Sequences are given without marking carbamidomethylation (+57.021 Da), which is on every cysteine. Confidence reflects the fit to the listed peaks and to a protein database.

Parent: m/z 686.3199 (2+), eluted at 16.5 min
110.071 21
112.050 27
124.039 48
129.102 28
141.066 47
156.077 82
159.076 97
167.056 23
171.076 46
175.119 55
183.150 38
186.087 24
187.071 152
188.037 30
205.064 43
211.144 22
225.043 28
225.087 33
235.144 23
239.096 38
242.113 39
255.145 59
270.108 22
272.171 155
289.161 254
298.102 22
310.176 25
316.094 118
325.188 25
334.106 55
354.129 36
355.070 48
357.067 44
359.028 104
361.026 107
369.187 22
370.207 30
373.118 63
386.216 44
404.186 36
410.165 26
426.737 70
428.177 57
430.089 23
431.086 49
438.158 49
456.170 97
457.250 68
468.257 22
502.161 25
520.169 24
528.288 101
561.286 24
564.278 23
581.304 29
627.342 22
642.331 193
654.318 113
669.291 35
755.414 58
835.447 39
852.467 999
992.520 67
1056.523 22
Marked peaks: 852.47 = y8; 642.33 = y6; 272.17 = y2; 187.07 = b2; 316.09 = internal EGM(+15.99)-H2O; 654.32 = prec-CH4SO^2; 528.29 = y5; 456.17 = b5-CH4SO; 159.08 = a2; 426.74 = y8^2; 457.25 = y4; 992.52 = y10-CH4SO; 255.15 = y2-NH3; 755.41 = y7; 175.12 = y1; 334.11 = internal EGM(+15.99); 386.22 = y3; 205.06 = internal GM(+15.99); 835.45 = y8-NH3; 183.15 = internal PL-CO; 370.21 = internal LNAA; 581.30 = internal PLNAAN; 325.19 = internal PLN; 502.16 = b5-H2O; 186.09 = internal NA; 520.17 = b5; 369.19 = y3-NH3; 1056.52 = y10; 298.10 = b3-H2O; 211.14 = internal PL
Best candidate: GEEGM(+15.99)PLNAANPR
How sure: 99%
Elemental formula: C55H90N18O21S | Calculated mass: 1370.6249 Da | Intensity explained: 64% | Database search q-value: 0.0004 | Neutral mass: 1370.625 Da

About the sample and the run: Digestion was done with trypsin. Recorded with HCD fragmentation (instrument: Q Exactive).